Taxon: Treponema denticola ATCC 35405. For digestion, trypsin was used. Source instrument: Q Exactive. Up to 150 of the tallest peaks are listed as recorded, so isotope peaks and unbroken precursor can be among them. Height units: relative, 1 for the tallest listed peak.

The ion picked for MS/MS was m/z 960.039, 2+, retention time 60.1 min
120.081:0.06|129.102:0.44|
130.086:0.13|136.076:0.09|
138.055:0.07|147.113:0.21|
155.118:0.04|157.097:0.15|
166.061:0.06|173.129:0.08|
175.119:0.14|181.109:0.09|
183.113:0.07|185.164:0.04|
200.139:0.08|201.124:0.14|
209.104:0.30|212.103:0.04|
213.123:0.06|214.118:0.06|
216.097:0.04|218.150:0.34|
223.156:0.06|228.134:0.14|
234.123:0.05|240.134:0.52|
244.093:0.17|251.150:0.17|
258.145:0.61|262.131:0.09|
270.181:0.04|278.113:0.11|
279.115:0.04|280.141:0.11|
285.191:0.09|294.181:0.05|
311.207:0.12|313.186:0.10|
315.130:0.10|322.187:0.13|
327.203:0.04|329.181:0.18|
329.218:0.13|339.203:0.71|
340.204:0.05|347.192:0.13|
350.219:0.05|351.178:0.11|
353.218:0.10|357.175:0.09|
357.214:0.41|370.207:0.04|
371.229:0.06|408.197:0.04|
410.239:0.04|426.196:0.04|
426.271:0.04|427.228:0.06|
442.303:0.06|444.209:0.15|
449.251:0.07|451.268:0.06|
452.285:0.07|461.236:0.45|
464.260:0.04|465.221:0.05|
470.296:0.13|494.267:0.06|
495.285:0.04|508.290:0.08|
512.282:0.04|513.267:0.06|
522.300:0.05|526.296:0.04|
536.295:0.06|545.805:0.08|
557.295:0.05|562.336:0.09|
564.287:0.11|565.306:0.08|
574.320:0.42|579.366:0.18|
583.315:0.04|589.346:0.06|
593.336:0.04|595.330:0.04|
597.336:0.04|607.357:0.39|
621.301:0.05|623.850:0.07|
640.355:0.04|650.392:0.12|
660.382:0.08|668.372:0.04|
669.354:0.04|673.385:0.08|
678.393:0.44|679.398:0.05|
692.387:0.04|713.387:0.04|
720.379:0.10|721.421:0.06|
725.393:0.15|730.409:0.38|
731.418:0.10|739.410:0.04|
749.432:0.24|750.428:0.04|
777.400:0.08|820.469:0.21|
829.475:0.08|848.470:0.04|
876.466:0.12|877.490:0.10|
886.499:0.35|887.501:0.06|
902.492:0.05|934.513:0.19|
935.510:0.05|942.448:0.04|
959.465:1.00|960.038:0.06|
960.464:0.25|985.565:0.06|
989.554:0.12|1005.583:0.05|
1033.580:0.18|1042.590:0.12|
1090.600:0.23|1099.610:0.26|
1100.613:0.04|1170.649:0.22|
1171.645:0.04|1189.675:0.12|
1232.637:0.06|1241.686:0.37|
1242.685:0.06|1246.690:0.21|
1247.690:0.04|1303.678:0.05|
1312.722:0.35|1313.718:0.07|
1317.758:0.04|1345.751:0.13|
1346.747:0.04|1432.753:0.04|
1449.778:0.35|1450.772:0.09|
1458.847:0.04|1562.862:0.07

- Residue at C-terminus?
  It is lysine (K).

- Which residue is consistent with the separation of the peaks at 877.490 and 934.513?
  Measured gap 57.023 versus residue mass 57.021: a match to glycine (G).

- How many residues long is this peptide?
  21 amino acid residues.

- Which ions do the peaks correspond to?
  y1: 147.113
y2: 218.150
y3: 347.192
y4: 461.236
y5: 574.320
y6: 673.385
y7: 730.409
y8: 829.475
y9: 886.499
y10: 985.565
y11: 1042.590
y12: 1099.610
y13: 1170.649
y14: 1241.686
y15: 1312.722
y16: 1449.778
y16²⁺: 725.393
y17: 1562.862
b2: 157.097
b3: 258.145
b4: 357.214
b5: 470.296
b6: 607.357
b7: 678.393
b8: 749.432
b9: 820.469
b10: 877.490
b11: 934.513
b12: 1033.580
b13: 1090.600
b13²⁺: 545.805
b14: 1189.675
b15: 1246.690
b15²⁺: 623.850
b16: 1345.751
b17: 1458.847
y1-NH3: 130.086
y2-H2O: 200.139
y2-NH3: 201.124
y3-H2O: 329.181
y4-NH3: 444.209
y5-NH3: 557.295
y7-NH3: 713.387
y16-NH3: 1432.753
b3-H2O: 240.134
b4-H2O: 339.203
b5-H2O: 452.285
b6-H2O: 589.346
b7-H2O: 660.382
b12-H2O²⁺: 508.290
a2: 129.102
a4: 329.218
a5: 442.303
a6: 579.366
a12: 1005.583
a16: 1317.758
precursor²⁺: 960.038
internal-HA-CO: 181.109
internal-HA: 209.104
internal-AAA: 214.118
internal-NE-CO: 216.097
internal-IH-CO: 223.156
internal-IN: 228.134
internal-NE: 244.093
internal-IH: 251.150
internal-GVI: 270.181
internal-HAA: 280.141
internal-GVGV: 313.186
internal-NEA: 315.130
internal-IHA: 322.187
internal-VIN: 327.203
internal-VIH: 350.219
internal-HAAA: 351.178
internal-INE: 357.175
internal-TVIH: 451.268
b4-H2O iso1: 340.204
b7 iso1: 679.398
y7 iso1: 731.418
y9 iso1: 887.501
b11 iso1: 935.510
y12 iso1: 1100.613
y13 iso1: 1171.645
y14 iso1: 1242.685
b15 iso1: 1247.690
y15 iso1: 1313.718
b16 iso1: 1346.747
y16 iso1: 1450.772

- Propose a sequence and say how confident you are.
  * GVTVIHAAAGGVGVGVINEAK [confident]